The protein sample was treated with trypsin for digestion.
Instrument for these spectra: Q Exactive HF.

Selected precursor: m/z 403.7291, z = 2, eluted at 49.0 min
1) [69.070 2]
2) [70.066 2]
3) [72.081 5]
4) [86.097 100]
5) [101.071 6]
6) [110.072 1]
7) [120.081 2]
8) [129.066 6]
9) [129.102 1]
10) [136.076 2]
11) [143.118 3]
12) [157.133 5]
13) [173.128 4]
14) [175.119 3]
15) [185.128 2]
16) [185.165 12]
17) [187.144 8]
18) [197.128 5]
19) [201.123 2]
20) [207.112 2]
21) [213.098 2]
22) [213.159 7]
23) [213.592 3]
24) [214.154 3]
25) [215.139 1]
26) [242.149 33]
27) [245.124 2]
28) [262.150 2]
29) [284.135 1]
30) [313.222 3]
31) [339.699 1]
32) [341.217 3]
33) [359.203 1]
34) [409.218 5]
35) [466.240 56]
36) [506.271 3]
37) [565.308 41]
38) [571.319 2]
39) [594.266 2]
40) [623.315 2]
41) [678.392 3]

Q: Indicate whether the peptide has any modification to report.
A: Nope.

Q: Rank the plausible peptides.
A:
1. GAIVGFSR (confidence 0.99)

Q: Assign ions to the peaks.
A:
175.119: y1
262.150: y2
409.218: y3
466.240: y4
565.308: y5
678.392: y6
339.699: y6^2
129.066: b2
242.149: b3
341.217: b4
245.124: y2-17
101.071: a2
214.154: a3
313.222: a4
157.133: internal AI-28
185.128: internal AI
185.165: internal IV-28
213.159: internal IV
72.081: V immonium
86.097: L/I immonium
120.081: F immonium